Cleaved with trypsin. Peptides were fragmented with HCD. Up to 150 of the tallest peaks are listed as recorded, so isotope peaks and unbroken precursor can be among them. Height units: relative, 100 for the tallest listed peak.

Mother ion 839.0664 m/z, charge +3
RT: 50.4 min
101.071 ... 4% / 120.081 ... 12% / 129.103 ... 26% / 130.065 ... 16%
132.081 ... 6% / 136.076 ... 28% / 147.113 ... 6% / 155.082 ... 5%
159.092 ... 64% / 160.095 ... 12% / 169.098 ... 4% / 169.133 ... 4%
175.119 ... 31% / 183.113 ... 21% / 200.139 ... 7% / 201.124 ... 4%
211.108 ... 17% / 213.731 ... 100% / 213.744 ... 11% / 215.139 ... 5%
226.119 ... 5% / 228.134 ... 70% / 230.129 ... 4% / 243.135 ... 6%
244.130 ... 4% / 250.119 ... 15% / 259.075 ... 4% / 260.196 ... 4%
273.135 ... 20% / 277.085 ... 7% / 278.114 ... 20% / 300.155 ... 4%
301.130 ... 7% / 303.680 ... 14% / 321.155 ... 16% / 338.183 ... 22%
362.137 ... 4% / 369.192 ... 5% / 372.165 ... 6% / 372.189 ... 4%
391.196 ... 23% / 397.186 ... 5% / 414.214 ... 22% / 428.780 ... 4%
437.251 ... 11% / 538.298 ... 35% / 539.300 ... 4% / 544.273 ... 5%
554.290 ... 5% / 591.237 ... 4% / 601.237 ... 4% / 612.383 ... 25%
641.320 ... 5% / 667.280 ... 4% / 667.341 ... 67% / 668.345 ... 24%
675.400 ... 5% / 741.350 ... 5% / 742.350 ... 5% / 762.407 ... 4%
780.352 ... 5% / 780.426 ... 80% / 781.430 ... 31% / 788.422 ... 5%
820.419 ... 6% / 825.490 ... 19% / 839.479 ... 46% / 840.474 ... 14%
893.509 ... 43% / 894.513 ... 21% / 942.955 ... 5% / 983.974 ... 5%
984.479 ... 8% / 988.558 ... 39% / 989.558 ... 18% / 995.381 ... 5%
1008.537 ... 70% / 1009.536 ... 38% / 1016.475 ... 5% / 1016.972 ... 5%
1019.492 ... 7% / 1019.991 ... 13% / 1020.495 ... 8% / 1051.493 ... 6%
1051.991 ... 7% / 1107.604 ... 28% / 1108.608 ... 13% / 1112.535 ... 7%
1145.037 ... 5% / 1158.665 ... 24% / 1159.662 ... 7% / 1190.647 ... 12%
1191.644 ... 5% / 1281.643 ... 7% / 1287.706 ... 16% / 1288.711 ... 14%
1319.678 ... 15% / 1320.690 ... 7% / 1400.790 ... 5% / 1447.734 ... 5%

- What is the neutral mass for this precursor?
  Multiplying (m/z − 1.00728) by 3 gives a neutral mass of 2514.177 Da.

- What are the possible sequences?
  INWAM[Oxidation]EDKQEM[Oxidation]VDIIETVYR (prob. 0.99)

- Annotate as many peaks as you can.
  101.071 [immonium Q], 136.076 [immonium Y], 159.092 [immonium W], 160.095 [immonium W+i], 175.119 [y1], 183.113 [int. TV-18], 200.139 [a2], 201.124 [int. TV], 211.108 [b2-17], 215.139 [int. IE-28], 228.134 [b2], 243.135 [int. IE], 244.130 [int. DK], 259.075 [int. M[Oxidation]E-18], 273.135 [int. NW-28], 277.085 [int. M[Oxidation]E], 301.130 [int. NW], 321.155 [y2-17], 338.183 [y2], 362.137 [int. M[Oxidation]VD], 372.165 [int. NWA], 372.189 [int. DKQ], 397.186 [b3-17], 414.214 [b3], 437.251 [y3], 538.298 [y4], 539.300 [y4+i], 667.341 [y5], 668.345 [y5+i], 780.426 [y6], 781.430 [y6+i], 788.422 [y13-64(2+)], 820.419 [y13(2+)], 893.509 [y7], 894.513 [y7+i], 1008.537 [y8], 1009.536 [y8+i], 1019.492 [y17-64(2+)], 1019.991 [y17-64(2+)+i], 1020.495 [y17-64(2+)+2i], 1051.493 [y17(2+)], 1051.991 [y17(2+)+i], 1107.604 [y9], 1108.608 [y9+i], 1190.647 [y10-64], 1191.644 [y10-64+i], 1319.678 [y11-64], 1320.690 [y11-64+i], 1447.734 [y12-64]
Likely also present: NYLEGIYNVPVAAVR, charge 2, m/z 839.45; its peaks: 278.114 [b2], 391.196 [b3], 612.383 [y6], 825.490 [y8], 988.558 [y9], 1158.665 [y11], 1287.706 [y12], 1400.790 [y13]